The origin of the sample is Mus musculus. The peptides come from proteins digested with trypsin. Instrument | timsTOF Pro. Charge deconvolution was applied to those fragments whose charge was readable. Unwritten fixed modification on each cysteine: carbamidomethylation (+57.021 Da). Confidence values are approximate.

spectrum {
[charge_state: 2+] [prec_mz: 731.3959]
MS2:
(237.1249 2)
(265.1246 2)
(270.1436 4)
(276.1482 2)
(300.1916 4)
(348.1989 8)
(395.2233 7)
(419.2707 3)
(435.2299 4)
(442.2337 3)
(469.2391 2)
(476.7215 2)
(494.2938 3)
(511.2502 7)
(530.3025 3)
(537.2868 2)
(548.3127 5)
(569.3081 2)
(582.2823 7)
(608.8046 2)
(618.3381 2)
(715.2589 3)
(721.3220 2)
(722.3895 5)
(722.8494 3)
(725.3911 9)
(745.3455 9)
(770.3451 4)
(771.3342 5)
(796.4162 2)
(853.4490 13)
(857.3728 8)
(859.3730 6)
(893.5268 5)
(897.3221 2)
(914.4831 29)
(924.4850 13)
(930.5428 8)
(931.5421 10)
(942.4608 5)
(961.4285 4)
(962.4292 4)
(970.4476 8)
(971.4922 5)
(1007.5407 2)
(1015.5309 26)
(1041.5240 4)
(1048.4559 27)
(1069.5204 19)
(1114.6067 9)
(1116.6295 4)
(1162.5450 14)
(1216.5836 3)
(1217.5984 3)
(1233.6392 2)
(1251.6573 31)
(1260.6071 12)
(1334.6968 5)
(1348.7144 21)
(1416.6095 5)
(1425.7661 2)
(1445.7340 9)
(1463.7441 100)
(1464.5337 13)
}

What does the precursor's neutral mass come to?
Take the m/z, subtract 1.00728, multiply what remains by 2, and you get 1460.777 Da.

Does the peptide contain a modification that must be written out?
No modification to report.

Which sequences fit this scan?
LPHVTPAQIVCAR (prob. 90%)

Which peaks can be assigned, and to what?
y5 618.3381, y8 914.4831, y9 1015.5309, y10 1114.6067, y11 1251.6573, y12 1348.7144, b3 348.1989, b5 548.3127, y11-H2O 1233.6392, b5-H2O 530.3025, p-H2O++ 722.3895, int TPA 270.1436, int PHVT 435.2299